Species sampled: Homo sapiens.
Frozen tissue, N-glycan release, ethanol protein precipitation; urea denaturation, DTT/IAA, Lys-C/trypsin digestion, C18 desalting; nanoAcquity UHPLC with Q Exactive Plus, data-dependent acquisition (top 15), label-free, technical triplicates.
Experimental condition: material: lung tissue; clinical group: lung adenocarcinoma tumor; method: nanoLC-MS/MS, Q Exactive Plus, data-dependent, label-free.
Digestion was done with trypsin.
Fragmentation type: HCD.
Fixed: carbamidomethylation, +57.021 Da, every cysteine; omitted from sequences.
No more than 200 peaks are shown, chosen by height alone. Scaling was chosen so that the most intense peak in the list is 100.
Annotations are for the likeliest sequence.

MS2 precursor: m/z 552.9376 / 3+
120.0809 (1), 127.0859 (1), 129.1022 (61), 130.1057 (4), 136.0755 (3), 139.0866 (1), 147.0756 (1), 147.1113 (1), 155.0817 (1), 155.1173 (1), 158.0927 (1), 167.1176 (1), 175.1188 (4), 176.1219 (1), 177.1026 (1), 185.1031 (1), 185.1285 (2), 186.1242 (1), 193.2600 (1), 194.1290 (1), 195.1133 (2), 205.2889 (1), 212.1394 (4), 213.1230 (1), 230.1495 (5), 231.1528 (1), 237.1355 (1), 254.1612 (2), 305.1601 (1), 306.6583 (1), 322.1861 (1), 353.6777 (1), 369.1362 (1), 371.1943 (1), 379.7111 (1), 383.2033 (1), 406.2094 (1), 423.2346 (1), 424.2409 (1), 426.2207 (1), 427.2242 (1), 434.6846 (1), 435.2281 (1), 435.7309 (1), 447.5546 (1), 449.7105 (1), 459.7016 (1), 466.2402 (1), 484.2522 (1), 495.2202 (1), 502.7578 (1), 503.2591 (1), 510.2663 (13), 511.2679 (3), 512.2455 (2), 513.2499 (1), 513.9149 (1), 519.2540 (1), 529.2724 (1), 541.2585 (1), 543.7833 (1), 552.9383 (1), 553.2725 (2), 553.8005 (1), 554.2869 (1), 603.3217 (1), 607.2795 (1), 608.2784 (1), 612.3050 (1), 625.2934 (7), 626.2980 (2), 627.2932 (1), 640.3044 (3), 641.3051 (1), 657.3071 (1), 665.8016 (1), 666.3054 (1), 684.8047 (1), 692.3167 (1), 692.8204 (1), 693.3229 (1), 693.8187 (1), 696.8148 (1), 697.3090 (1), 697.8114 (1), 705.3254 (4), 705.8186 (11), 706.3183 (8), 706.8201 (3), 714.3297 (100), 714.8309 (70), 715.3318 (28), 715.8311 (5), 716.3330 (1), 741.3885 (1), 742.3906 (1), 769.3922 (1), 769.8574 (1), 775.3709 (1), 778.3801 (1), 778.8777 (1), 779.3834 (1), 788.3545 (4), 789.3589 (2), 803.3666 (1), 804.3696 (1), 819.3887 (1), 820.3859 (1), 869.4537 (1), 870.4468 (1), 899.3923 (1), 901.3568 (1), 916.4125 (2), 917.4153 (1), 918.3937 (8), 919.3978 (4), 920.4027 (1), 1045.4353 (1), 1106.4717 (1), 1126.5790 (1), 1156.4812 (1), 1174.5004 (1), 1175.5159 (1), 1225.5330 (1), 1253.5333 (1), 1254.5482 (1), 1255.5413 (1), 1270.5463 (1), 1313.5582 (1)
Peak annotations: 120.0809 immonium F; 136.0755 immonium Y; 158.0927 y1-NH3; 175.1188 y1; 176.1219 y1 M+1; 212.1394 b2-H2O; 213.1230 b2-NH3; 230.1495 b2; 231.1528 b2 M+1; 254.1612 int PR; 305.1601 y2-NH3; 322.1861 y2; 371.1943 b6^2+; 383.2033 int PRE; 406.2094 y3-NH3; 423.2346 y3; 424.2409 y3 M+1; 426.2207 b7-H2O^2+; 435.2281 b7^2+; 435.7309 b7^2+ M+1; 449.7105 y7-H2O^2+; 510.2663 y4; 511.2679 y4 M+1; 512.2455 int PREE; 513.2499 int PREE M+1; 519.2540 y12^3+; 552.9383 p^3+; 553.2725 p^3+ M+1; 607.2795 y5-H2O; 625.2934 y5; 626.2980 y5 M+1; 640.3044 int PREEQ; 641.3051 int PREEQ M+1; 665.8016 y10^2+; 666.3054 y10^2+ M+1; 705.3254 y11-H2O^2+; 705.8186 y11-NH3^2+; 706.3183 y11-NH3^2+ M+1; 706.8201 y11-NH3^2+ M+2; 714.3297 y11^2+; 714.8309 y11^2+ M+1; 715.3318 y11^2+ M+2; 715.8311 y11^2+ M+3; 741.3885 b6; 742.3906 b6 M+1; 769.8574 y12-NH3^2+; 778.3801 y12^2+; 778.8777 y12^2+ M+1; 779.3834 y12^2+ M+2; 788.3545 y6; 789.3589 y6 M+1; 803.3666 int PREEQY; 804.3696 int PREEQY M+1; 869.4537 b7; 899.3923 y7-NH3; 916.4125 y7; 917.4153 y7 M+1; 1156.4812 y9-H2O; 1174.5004 y9
Candidate sequences: {"TKPREEQYN[Deamidated]STFR": 0.99}
PTMs: deamidation on N9
Elemental formula: C71H109N21O25
Backbone bonds with an ion: 11 of 12
Taxon: Homo sapiens
Order not shown by the fragments: none